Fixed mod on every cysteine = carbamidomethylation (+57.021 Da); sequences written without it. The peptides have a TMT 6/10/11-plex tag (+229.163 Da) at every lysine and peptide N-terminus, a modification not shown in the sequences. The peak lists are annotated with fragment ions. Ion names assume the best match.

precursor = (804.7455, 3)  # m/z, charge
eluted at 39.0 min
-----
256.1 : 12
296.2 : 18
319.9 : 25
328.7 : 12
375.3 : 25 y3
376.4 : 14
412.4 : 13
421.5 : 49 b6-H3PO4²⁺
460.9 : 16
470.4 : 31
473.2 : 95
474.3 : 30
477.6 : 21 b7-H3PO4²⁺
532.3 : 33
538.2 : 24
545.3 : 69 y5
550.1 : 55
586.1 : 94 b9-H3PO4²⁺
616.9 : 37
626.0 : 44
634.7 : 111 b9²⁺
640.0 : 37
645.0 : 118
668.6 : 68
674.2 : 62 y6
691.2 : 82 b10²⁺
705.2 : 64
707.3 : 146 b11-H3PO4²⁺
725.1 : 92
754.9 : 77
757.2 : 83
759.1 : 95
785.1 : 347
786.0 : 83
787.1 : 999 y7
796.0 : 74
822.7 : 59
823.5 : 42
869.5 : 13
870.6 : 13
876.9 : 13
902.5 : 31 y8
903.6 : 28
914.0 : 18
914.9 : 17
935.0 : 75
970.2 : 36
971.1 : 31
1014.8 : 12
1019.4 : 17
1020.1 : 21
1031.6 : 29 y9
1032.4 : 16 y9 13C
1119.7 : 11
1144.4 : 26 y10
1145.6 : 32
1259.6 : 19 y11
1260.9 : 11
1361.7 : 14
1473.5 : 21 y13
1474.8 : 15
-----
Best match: RASLS(+79.97)DLTDLEDIEGLTVR
How sure: 50%
Could also be: RAS(+79.97)LSDLTDLEDIEGLTVR 45%
Too few site-determining ions to place the modification firmly.
Observed mass: 2411.215 Da

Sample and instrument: Sample species: Homo sapiens. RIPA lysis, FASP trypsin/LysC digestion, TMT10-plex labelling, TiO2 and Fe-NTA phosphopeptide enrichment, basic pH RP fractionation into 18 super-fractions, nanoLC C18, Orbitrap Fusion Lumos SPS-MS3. The peptides result from digestion with trypsin. The instrument used was Orbitrap Fusion Lumos. Fragment m/z values are accurate only to about 0.5.